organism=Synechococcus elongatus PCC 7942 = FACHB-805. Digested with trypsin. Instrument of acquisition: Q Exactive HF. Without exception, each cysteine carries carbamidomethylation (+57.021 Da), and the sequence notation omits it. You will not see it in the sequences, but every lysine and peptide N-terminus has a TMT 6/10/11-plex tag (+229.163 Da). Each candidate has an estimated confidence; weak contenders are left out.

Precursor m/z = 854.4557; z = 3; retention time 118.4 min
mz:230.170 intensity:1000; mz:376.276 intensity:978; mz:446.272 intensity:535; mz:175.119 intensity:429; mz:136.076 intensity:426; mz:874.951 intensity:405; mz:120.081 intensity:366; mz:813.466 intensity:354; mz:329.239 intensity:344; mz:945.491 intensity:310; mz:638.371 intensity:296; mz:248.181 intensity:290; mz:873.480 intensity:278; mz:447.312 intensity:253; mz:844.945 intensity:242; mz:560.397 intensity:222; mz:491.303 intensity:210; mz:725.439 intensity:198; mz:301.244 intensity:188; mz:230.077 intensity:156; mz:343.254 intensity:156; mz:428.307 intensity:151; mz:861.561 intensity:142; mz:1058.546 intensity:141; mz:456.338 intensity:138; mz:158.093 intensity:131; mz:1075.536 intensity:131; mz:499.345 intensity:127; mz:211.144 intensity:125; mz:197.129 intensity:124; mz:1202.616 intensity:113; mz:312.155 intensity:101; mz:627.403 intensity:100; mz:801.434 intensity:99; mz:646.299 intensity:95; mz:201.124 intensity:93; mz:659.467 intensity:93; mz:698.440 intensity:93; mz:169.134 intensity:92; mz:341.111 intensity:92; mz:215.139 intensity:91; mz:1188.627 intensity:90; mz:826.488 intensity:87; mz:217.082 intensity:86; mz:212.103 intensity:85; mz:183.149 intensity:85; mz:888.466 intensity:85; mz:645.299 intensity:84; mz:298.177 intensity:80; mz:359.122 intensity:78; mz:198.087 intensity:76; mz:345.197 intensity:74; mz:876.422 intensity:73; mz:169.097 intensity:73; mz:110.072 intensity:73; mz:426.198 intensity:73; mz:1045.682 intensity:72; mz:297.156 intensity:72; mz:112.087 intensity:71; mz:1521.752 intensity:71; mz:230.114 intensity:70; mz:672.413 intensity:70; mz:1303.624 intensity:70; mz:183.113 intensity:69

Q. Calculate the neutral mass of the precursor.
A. 2560.345 Da, which is the difference m/z − 1.00728 multiplied by 3.

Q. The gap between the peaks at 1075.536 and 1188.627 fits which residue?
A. The peaks are 113.091 apart, matching leucine or isoleucine (L/I) with residue mass 113.084.

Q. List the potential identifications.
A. VVAQADARGEFLSDAQLDALSR
Assignment confidence: 99%

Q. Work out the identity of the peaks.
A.
m/z 112.09: imm(R-NH3)
m/z 120.08: imm(F)
m/z 158.09: y1-NH3
m/z 175.12: y1
m/z 230.17: tag ion
m/z 301.24: a1
m/z 329.24: b1
m/z 428.31: b2
m/z 446.27: y4
m/z 499.35: b3
m/z 627.40: b4
m/z 698.44: b5
m/z 813.47: b6
m/z 844.95: b14(2+)
m/z 873.48: y8
m/z 874.95: y16(2+)
m/z 1058.55: b18(2+)
m/z 1075.54: y10
m/z 1188.63: y11
m/z 1521.75: y14

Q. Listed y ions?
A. y1, y4, y8, y10, y11, y14 and y16.

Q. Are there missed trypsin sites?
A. 1 found, after R8.

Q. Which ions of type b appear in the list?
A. b1, b2, b3, b4, b5, b6, b14 and b18.